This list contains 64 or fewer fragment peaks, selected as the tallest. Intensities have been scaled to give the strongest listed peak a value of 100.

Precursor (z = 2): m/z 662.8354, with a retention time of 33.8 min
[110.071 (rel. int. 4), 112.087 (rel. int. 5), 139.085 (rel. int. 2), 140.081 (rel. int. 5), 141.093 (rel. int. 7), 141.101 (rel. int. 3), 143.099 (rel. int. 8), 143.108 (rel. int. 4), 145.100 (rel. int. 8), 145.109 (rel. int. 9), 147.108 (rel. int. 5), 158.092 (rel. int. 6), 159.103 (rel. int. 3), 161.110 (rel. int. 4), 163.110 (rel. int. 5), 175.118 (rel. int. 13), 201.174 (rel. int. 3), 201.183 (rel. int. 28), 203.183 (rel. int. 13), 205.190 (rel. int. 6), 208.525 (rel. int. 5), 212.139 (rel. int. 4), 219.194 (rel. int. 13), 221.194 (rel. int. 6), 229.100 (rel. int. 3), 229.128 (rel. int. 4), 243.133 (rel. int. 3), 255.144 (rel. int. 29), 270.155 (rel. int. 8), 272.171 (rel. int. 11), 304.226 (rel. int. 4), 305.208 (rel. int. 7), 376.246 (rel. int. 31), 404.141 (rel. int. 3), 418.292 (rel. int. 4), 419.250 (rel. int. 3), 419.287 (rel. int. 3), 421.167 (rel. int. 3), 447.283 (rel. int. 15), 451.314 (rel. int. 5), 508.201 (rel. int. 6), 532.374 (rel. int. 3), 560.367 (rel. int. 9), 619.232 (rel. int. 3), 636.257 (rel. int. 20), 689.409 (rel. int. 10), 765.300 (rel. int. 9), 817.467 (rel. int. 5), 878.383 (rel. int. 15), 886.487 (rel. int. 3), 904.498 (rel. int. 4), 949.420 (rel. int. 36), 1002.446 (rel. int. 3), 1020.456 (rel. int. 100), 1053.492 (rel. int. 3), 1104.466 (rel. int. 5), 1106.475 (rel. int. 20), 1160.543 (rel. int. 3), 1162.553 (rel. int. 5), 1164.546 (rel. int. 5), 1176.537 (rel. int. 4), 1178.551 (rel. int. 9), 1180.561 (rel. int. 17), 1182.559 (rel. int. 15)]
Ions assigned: 175.118 (y1+), 272.171 (y2+), 421.167 (y3+), 508.201 (y4+), 636.257 (y5+), 765.300 (y6+), 878.383 (y7+), 949.420 (y8+), 376.246 (b1+), 447.283 (b2+), 560.367 (b3+), 689.409 (b4+), 817.467 (b5+), 904.498 (b6+), 1053.492 (b7+), 158.092 (y1-NH3+), 255.144 (y2-NH3+), 404.141 (y3-NH3+), 619.232 (y5-NH3+), 886.487 (b6-H2O+), 419.287 (a2+), 532.374 (a3+), 112.087 (imm(R-NH3))
Rank 1: [+304.2054]-AALEQSC[+45.9877]PR
Reliability: high, 99%
Close rivals: none
Modifications: an iTRAQ 8-plex tag on the N-terminus and methylthio (MMTS) blocking on C7
Precursor mass error: -1.5 ppm
Backbone bonds with an ion: 8 of 8

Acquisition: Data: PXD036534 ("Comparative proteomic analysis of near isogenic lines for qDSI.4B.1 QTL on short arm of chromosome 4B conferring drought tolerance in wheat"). The sample originates from Triticum aestivum. Sample details: strain: near-isogenic line pair qDSI.4B.1-8; material: flag leaf; time: 7 days after anthesis; fraction: 8. Digestion protease: trypsin. Measured on Q Exactive HF.